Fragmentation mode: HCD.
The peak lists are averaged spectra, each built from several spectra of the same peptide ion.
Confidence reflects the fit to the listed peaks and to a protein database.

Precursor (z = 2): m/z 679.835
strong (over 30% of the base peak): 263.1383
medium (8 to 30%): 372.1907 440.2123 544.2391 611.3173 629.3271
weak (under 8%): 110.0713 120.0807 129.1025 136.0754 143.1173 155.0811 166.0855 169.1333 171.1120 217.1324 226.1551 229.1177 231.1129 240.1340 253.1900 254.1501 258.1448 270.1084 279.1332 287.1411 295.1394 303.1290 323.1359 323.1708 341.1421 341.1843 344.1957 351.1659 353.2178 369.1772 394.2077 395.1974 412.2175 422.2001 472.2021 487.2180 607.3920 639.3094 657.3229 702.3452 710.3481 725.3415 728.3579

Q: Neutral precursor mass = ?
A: A neutral mass of 1357.655 Da follows from (m/z − 1.00728) × 2.

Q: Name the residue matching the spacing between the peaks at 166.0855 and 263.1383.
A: The spacing of 97.0528 matches proline (P), whose residue mass is 97.0528.

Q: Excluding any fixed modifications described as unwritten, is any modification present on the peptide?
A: Yes. Present: cyclisation to pyroglutamate on Q1.

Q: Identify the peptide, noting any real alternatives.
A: Q[Gln->pyro-Glu]FLDGIADGPVPF - 99%

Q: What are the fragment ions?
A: 263.14 is y2; 544.24 is b5; 372.19 is b3; 629.33 is a6; 657.32 is b6; 487.22 is b4; 344.20 is a3; 369.18 is internal-DGPV; 229.12 is internal-LD; 120.08 is imm(F); 639.31 is b6-H2O; 254.15 is internal-GPV; 270.11 is internal-DGP; 231.11 is a2; 155.08 is internal-GP; 341.14 is internal-ADGP; 166.09 is y1; 728.36 is b7; 143.12 is internal-GI-CO; 171.11 is internal-GI; 702.35 is y7; 710.35 is b7-H2O

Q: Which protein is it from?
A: Intermembrane phospholipid transport system ATP-binding protein MlaF (mlaF, P63386), residues 242 to 254.

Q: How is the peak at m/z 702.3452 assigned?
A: At m/z 702.3452 the ion is y7, which denotes the last 7 residues (ADGPVPF), charge 1+.

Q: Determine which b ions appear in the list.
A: b3, b4, b5, b6 and b7.